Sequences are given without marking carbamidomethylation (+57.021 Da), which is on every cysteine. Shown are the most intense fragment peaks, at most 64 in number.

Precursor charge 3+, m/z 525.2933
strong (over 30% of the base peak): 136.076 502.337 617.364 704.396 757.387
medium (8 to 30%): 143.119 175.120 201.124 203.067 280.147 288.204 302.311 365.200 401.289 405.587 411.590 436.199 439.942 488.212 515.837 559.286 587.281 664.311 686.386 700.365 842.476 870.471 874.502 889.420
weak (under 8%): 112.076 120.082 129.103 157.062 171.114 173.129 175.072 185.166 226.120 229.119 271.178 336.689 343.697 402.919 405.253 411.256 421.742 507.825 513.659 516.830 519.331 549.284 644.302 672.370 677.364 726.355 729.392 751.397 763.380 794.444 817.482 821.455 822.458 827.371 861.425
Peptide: SDREVLGISDTLIR (confident)
Modifications: none | Precursor error: +6.9 ppm | Matched intensity: 64% | Bond coverage: 11 of 13 | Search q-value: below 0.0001 | Observed mass: 1572.858 Da | Stretches of unproven order: S1-D2, R3-E4
Interpreted peaks:
- 175.120: y1
- 288.204: y2
- 401.289: y3
- 502.337: y4
- 617.364: y5
- 704.396: y6
- 817.482: y7
- 874.502: y8
- 203.067: b2
- 488.212: b4
- 587.281: b5
- 700.365: b6
- 757.387: b7
- 870.471: b8
- 271.178: y2-NH3
- 686.386: y6-H2O
- 343.697: y6-H2O 2+
- 175.072: a2
- 559.286: a5
- 672.370: a6
- 729.392: a7
- 842.476: a8
- 143.119: internal-LG-CO
- 171.114: internal-LG
- 173.129: internal-IS-CO
- 201.124: internal-IS
- 229.119: internal-EV

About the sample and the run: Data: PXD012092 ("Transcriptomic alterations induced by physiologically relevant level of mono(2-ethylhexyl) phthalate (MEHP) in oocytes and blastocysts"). The sample under study is from Bos taurus. Proteolysis: trypsin. MS instrument: Q Exactive.